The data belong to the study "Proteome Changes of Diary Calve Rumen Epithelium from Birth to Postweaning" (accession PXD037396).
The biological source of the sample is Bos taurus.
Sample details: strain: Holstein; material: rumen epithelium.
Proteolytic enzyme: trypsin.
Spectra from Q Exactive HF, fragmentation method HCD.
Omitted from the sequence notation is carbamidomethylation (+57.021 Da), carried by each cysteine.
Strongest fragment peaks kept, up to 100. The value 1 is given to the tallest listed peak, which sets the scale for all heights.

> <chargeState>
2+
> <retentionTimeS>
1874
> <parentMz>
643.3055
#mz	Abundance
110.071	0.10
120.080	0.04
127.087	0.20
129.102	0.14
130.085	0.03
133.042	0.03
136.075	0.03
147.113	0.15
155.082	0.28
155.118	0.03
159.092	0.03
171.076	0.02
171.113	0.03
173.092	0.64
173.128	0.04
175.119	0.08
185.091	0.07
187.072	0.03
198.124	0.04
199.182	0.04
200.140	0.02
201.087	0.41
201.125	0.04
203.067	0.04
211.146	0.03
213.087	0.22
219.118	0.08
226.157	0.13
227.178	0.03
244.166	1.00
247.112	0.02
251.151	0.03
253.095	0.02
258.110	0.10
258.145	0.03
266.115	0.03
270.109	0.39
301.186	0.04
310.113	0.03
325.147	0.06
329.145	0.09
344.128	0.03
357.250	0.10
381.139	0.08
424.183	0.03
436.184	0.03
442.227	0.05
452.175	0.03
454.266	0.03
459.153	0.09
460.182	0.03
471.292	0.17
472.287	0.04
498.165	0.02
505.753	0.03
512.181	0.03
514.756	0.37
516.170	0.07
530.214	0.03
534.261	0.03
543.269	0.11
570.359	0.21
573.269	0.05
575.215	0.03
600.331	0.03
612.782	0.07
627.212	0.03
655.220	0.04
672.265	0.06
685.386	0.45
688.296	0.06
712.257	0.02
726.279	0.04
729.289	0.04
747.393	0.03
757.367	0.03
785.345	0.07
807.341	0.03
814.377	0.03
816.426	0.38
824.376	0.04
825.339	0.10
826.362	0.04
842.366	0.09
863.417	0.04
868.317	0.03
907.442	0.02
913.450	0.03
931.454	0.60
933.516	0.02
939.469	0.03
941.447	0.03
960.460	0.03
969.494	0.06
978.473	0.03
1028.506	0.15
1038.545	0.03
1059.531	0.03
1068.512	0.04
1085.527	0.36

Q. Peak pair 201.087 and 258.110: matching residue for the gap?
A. The spacing comes out at 57.023. That corresponds to glycine (G), residue mass 57.021.

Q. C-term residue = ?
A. Lysine (K).

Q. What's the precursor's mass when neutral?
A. 1284.596 Da, found by subtracting 1.00728 from the m/z and multiplying the difference by 2.

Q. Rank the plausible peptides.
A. AEGPDMDVNLPK
Assignment confidence: 99%

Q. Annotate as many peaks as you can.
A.
int(GP-28)	127.087
y1-18	129.102
y1-17	130.085
y1	147.113
int(GP)	155.082
a2	173.092
int(PD-28)	185.091
int(EG)	187.072
b2	201.087
int(PD)	213.087
y2-18	226.157
y2	244.166
b3	258.110
int(GPD)	270.109
int(DVN)	329.145
int(PDM)	344.128
y3	357.250
int(DVNL)	442.227
b5-18	452.175
y4-17	454.266
int(PDMD)	459.153
int(MDVN)	460.182
y4	471.292
y9-18^2	505.753
y9^2	514.756
y10-18^2	534.261
y10^2	543.269
y5	570.359
int(PDMDVN)	672.265
y6	685.386
y7	816.426
y8-18	913.450
y8	931.454
y9	1028.506
y10	1085.527

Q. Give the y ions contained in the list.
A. y1, y2, y3, y4, y5, y6, y7, y8, y9 and y10.